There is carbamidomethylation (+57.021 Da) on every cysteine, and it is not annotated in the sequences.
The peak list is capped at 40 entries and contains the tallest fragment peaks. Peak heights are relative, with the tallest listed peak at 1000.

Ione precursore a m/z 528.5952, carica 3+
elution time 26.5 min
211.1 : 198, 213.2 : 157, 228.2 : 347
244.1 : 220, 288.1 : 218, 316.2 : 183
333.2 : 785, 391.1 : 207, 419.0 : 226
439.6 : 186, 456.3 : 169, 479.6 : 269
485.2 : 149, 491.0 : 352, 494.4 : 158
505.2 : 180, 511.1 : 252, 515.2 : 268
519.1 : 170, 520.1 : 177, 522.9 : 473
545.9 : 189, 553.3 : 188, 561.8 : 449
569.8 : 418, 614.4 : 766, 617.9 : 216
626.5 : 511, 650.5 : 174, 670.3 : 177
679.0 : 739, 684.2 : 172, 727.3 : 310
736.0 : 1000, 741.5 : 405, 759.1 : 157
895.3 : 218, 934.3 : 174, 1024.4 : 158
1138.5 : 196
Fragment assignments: 333.2 (y2), 419.0 (y6^2), 934.3 (y7), 545.9 (y8^2), 614.4 (y9^2), 679.0 (y10^2), 736.0 (y11^2), 491.0 (y11^3), 228.2 (b2), 494.4 (b4), 650.5 (b5), 288.1 (b7^3), 505.2 (b8^2), 561.8 (b9^2), 626.5 (b10^2), 316.2 (y2-NH3), 211.1 (b2-NH3), 522.9 (p-H2O^3)
What it could be:
1) LNEHRPNFNEWK | 99%
Theoretical neutral mass: 1582.7641 Da | Precursor mass error: -0.2 ppm | Intensity explained: 60% | Bonds covered: 10 of 11 | Protein match: Uncharacterized protein YqgT (yqgT, P54497) | Position in protein: 210-221 | Measured neutral mass: 1582.764 Da

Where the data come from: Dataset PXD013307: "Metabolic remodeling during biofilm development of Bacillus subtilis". Material from Bacillus subtilis subsp. subtilis NCIB 3610 = ATCC 6051 = DSM 10 was analysed. Recorded for this sample: strain: NCIB 3610; material: pellicle biofilm cells; time: 28 h. Proteolysis: trypsin. The experiment used HCD for fragmentation. Fragments were measured at unit resolution, so match them within 0.5 m/z.